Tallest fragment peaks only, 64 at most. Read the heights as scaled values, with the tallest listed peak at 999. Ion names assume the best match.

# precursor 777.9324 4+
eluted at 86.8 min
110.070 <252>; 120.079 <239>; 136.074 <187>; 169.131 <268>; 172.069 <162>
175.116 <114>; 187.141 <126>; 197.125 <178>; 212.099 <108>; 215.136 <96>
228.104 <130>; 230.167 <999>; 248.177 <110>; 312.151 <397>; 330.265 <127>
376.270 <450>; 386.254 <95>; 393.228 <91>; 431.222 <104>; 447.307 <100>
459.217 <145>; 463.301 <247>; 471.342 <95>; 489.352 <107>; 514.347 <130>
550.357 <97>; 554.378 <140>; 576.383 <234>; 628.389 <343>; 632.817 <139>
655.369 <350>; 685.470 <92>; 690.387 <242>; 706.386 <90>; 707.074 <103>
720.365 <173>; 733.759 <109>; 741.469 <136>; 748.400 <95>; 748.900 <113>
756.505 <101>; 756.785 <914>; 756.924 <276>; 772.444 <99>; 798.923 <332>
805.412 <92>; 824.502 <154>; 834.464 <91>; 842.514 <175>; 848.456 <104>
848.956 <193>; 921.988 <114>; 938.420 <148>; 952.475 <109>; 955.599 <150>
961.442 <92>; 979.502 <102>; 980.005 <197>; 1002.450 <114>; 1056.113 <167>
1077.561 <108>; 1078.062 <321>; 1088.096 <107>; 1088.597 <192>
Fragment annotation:
* 376.270 = y1
* 447.307 = y2
* 690.387 = y4
* 805.412 = y5
* 952.475 = y6
* 655.369 = y7^2
* 748.400 = y9^2
* 798.923 = y10^2
* 848.456 = y11^2
* 921.988 = y12^2
* 979.502 = y13^2
* 1077.561 = y15^2
* 172.069 = b2
* 628.389 = b4
* 741.469 = b5
* 842.514 = b6
* 955.599 = b7
* 824.502 = b6-18
* 834.464 = b14-17^2
* 312.151 = PVD internal
* 459.217 = PVDF internal
* 514.347 = GVK[TMT6plex] internal
* 685.470 = K[TMT6plex]ITL internal
* 120.079 = imm. F
* 230.167 = intact tag
* 748.900 = y9^2+i
* 848.956 = y11^2+i
* 980.005 = y13^2+i
Best candidate: NGVK[TMT6plex]ITLPVDFVTADK[TMT6plex]FDENAK[TMT6plex] - 99%
Modified residues: a TMT 6/10/11-plex tag on K4, a TMT 6/10/11-plex tag on K16 and a TMT 6/10/11-plex tag on K22
Formula: C133[13C]12H233N30[15N]3O41
Mass error: -15.1 ppm
Cleavages seen: 16 of 21
Protein match: Phosphoglycerate kinase 1 (Pgk1, P09411)
Residues: 276-297
Neutral mass: 3107.700 Da
Residues whose order the peaks leave open: N1-G2, V3-K4, P8-V9, A14-D15, E19-N20

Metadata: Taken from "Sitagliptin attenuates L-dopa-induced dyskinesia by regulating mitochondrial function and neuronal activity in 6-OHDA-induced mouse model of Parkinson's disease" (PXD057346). Taxon: Mus musculus. The sample: run type: fraction series; material: striatum; mixed conditions: vehicle + L-dopa and sitagliptin + L-dopa; fraction: fraction 09. Enzyme used for proteolysis: trypsin. Data were collected with HCD fragmentation on Orbitrap Exploris 240.